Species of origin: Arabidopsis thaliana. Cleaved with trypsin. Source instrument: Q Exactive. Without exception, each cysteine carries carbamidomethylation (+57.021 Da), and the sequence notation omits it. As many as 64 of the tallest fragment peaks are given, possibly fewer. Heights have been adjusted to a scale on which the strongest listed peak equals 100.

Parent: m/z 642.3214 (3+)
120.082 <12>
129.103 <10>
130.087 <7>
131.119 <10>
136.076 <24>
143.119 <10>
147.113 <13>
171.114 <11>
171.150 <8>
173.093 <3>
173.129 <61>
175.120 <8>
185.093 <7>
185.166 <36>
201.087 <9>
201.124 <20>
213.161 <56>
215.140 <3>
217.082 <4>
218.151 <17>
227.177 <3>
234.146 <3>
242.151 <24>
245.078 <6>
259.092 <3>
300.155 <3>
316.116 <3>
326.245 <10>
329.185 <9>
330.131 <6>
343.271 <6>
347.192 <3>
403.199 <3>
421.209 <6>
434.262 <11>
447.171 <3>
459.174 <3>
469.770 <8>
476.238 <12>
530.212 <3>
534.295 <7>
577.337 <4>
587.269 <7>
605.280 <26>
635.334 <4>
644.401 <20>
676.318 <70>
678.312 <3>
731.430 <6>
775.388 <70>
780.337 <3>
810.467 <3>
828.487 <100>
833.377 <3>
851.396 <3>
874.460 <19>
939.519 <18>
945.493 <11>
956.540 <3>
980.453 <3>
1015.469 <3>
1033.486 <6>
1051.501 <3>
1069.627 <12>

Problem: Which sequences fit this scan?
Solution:
  SIYGLTTDEAVVAEEEAK - 99%

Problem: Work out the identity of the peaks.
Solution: y1 +K at 147.113, y2 +A at 218.151, y3 +E at 347.192, y4 +E at 476.238, y5 +E at 605.280, y6 +A at 676.318, y7 +V at 775.388, y8 +V at 874.460, y9 +A at 945.493, b2 +SI at 201.124, b4 +YG at 421.209, b5 +L at 534.295, b9 at 980.453, b10 +A at 1051.501, y1-H2O at 129.103, y1-NH3 at 130.087, y3-H2O at 329.185, y5-H2O at 587.269, b4-H2O at 403.199, b10-H2O at 1033.486, a2 at 173.129, int(GL-CO) at 143.119, int(GL) at 171.114, int(EA-CO) at 173.093, int(EA) at 201.087, int(LT) at 215.140, int(TD) at 217.082, int(DE) at 245.078, int(EE) at 259.092, int(EAV) at 300.155, int(DEA) at 316.116, int(AEE) at 330.131, int(TTDE) at 447.171, int(AEEE) at 459.174, imm Y at 136.076

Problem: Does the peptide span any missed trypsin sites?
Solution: No.

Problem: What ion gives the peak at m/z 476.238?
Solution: The ion observed at m/z 476.238 is y4. It represents the last 4 residues (EEAK), charge 1+.

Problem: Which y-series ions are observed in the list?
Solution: y1, y2, y3, y4, y5, y6, y7, y8 and y9.

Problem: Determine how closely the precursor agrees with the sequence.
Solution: Error +5.7 ppm vs. calculated m/z 642.3177.